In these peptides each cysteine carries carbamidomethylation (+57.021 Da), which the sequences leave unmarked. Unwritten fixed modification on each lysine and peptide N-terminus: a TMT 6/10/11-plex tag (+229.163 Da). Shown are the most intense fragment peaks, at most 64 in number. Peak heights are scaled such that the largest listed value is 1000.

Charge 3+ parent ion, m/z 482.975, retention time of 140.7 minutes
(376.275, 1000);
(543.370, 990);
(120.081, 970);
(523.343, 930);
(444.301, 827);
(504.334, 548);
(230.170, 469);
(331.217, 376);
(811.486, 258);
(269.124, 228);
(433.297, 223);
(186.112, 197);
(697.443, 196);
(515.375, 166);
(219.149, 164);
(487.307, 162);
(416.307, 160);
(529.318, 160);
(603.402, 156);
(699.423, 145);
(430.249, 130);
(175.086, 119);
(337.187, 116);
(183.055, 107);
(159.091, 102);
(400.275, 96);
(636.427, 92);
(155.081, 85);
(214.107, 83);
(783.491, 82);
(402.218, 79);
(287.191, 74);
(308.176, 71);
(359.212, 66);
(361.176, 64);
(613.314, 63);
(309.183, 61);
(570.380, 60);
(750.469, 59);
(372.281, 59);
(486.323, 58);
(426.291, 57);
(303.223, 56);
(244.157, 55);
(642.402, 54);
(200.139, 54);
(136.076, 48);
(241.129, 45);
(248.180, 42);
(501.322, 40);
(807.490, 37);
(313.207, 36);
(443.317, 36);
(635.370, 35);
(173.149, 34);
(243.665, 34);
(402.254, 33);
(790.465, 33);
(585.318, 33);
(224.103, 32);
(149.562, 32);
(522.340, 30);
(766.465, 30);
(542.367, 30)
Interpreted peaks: 376.28 is y1; 523.34 is y2; 636.43 is y3; 750.47 is y4; 807.49 is y5; 331.22 is b1; 444.30 is b2; 543.37 is b3; 697.44 is b5; 811.49 is b6; 790.47 is y5-NH3; 426.29 is b2-H2O; 303.22 is a1; 416.31 is a2; 515.38 is a3; 783.49 is a6; 155.08 is PG internal; 269.12 is PGN internal; 120.08 is Imm-F; 230.17 is whole tag
What it could be:
- TIVPGNIFK - confident
Modifications: only the fixed ones | Elemental formula: C63[13C]8H117N13[15N]2O16 | Bonds covered: 8 of 8 | Measured neutral mass: 1445.903 Da | Residues the ladder does not order: none

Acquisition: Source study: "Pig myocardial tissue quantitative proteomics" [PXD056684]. The sample was sourced from Sus scrofa domesticus. Experimental condition: strain: Large White; material: myocardial tissue. The sample was digested using trypsin. Setup: Orbitrap Fusion, HCD.